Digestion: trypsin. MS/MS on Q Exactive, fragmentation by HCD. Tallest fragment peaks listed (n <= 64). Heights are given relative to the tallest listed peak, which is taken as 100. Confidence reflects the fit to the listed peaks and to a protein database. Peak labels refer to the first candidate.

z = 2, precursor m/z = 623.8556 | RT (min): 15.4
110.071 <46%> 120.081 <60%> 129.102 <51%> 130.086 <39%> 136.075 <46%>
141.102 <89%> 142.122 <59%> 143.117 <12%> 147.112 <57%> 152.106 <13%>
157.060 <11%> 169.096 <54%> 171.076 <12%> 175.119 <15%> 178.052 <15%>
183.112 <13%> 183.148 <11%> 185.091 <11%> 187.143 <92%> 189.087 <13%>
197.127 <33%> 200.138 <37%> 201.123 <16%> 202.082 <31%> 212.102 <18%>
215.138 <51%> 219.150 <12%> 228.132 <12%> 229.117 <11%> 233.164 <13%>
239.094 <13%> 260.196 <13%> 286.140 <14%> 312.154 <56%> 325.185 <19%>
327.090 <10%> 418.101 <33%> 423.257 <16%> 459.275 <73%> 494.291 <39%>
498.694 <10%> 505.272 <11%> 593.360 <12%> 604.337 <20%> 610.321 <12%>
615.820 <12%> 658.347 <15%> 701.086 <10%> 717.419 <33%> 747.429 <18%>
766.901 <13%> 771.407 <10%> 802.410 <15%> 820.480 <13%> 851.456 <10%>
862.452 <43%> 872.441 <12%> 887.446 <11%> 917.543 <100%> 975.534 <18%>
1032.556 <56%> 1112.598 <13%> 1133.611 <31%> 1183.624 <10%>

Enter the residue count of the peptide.
11 residues in total.

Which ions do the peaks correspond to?
147.112 is y1 +K, 260.196 is y2 +I, 423.257 is y3 +Y, 494.291 is y4 +A, 593.360 is y5 +V, 820.480 is y7 +NL, 917.543 is y8 +P, 459.275 is y8^2, 1032.556 is y9 +D, 1133.611 is y10 +T, 215.138 is b2 +IT, 129.102 is y1-H2O, 130.086 is y1-NH3, 197.127 is b2-H2O, 312.154 is b3-H2O, 187.143 is a2, 200.138 is internal NL-CO, 212.102 is internal PN, 228.132 is internal NL, 325.185 is internal PNL, 658.347 is internal PNLVAY, 136.075 is imm. Y

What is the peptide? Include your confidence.
ITDPNLVAYIK, 99%

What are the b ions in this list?
b2.

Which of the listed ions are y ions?
y1, y2, y3, y4, y5, y7, y8, y9 and y10.

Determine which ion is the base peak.
What appears at m/z 917.543 is y8, namely the last 8 residues (PNLVAYIK), charge 1+.